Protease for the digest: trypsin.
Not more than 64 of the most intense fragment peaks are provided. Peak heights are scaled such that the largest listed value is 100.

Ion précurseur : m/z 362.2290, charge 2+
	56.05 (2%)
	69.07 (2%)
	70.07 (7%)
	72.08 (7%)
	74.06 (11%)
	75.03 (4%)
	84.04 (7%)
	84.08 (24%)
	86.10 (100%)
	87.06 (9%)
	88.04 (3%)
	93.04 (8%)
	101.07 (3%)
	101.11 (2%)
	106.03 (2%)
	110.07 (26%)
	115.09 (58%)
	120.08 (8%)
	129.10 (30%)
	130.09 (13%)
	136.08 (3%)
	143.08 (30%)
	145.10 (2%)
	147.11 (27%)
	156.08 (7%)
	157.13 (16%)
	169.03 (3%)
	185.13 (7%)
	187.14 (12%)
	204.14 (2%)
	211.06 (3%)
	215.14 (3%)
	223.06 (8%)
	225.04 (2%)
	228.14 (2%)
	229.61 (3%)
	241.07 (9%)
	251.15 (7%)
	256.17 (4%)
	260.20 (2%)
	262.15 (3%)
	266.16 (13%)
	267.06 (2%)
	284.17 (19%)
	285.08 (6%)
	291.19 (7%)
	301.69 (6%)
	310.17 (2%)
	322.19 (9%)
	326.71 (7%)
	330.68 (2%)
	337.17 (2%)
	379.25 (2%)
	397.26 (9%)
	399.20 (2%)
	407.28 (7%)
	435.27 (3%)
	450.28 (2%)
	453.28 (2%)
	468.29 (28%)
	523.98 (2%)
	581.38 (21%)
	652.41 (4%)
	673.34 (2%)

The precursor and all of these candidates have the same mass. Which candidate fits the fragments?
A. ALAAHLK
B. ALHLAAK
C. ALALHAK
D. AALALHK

Answer: D
The matched b and y ions number 8 for A, 6 for B, 6 for C and 10 for D.

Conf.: 99%
Fragment annotation: 84.08: imm(K-NH3), 86.10: imm(L/I), 101.11: imm(K), 110.07: imm(H), 115.09: a2, 129.10: y1-H2O, 130.09: y1-NH3, 143.08: b2, 147.11: y1, 157.13: internal-AL-CO, 185.13: internal-AL, 251.15: internal-LH, 256.17: b3, 266.16: y2-H2O, 284.17: y2, 291.19: y5++, 322.19: internal-ALH, 326.71: y6++, 379.25: y3-H2O, 397.26: y3, 435.27: internal-LALH, 450.28: y4-H2O, 468.29: y4, 581.38: y5, 652.41: y6